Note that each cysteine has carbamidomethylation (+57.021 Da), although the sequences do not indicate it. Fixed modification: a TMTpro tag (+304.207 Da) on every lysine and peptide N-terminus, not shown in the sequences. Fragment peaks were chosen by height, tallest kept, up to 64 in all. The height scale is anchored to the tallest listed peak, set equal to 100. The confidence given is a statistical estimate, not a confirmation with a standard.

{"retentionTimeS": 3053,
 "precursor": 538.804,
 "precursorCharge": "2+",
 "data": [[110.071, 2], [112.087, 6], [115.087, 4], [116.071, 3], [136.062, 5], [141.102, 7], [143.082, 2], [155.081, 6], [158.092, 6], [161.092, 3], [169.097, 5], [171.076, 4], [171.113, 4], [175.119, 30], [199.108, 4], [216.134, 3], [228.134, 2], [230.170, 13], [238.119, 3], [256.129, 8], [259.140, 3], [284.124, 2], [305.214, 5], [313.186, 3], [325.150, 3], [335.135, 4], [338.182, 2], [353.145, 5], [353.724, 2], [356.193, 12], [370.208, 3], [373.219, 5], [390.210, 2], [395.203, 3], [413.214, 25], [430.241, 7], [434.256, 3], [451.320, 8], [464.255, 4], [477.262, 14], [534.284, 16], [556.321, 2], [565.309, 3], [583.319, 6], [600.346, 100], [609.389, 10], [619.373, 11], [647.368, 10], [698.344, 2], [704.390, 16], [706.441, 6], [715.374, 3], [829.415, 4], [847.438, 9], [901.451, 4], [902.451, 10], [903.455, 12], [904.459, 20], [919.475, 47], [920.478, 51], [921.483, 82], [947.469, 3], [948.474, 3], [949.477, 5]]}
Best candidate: GDGIGPTR
Reliability: 0.99
Molecular formula: C39[13C]7H78N12[15N]2O15
Intensity explained: 43%
Precursor neutral mass: 1075.593 Da
Ion assignments: y1 (175.119), y3 (373.219), y4 (430.241), y6 (600.346), y7 (715.374), b2 (477.262), b3 (534.284), b4 (647.368), b5 (704.390), y1-NH3 (158.092), y2-NH3 (259.140), y3-NH3 (356.193), y4-NH3 (413.214), y6-NH3 (583.319), y7-NH3 (698.344), a4 (619.373), internal-GIG (228.134), internal-GPT-H2O (238.119), internal-GPT (256.129), immonium R-NH3 (112.087), intact tag (305.214)

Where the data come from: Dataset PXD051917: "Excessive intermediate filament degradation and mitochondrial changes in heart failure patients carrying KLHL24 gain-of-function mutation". Sample source (organism): Homo sapiens. For digestion, trypsin was used. The fragmentation method was HCD, and the measurements were made on Orbitrap Exploris 480.